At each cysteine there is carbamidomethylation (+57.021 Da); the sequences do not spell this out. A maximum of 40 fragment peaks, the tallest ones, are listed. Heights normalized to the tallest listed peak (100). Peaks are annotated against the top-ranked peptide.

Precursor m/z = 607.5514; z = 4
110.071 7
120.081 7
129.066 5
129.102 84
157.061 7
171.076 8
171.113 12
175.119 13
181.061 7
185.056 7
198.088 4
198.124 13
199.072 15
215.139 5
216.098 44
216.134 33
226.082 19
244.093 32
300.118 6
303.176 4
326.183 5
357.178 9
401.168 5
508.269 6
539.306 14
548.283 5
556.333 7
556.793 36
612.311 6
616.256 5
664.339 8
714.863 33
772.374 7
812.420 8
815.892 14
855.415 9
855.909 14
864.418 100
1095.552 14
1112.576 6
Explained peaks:
- 129.07: GA internal
- 171.11: LG internal
- 175.12: y1
- 198.12: SK-H2O internal
- 216.10: a2
- 216.13: SK internal
- 226.08: b2-H2O
- 244.09: b2
- 300.12: PSD internal
- 303.18: y2
- 357.18: b3
- 401.17: PSDT internal
- 508.27: y7 2+
- 539.31: y4-NH3
- 548.28: y8-NH3 2+
- 556.33: y4
- 556.79: y8 2+
- 612.31: y9-NH3 2+
- 616.26: PSDTSQ internal
- 664.34: y10 2+
- 714.86: y11 2+
- 772.37: y12 2+
- 812.42: y6-NH3
- 815.89: y13 2+
- 855.42: y14-H2O 2+
- 855.91: y14-NH3 2+
- 864.42: y14 2+
- 1095.55: y8-NH3
- 1112.58: y8
Likeliest peptide: NELGASKPSDTSQPWCIPRQR - high
PTMs: only the fixed ones | Elemental formula: C102H163N33O34S | Monoisotopic mass: 2426.1761 Da | Precursor mass error: +0.2 ppm | Bond coverage: 12 of 20 | Neutral mass: 2426.176 Da | Order not fixed by the main ion series: N1-E2, G4-K7, S12-Q13, W15-I17, P18-R19

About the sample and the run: Sample conditions: run type: standard. MS2 fragmentation method: HCD. These are synthetic peptides, not a digest.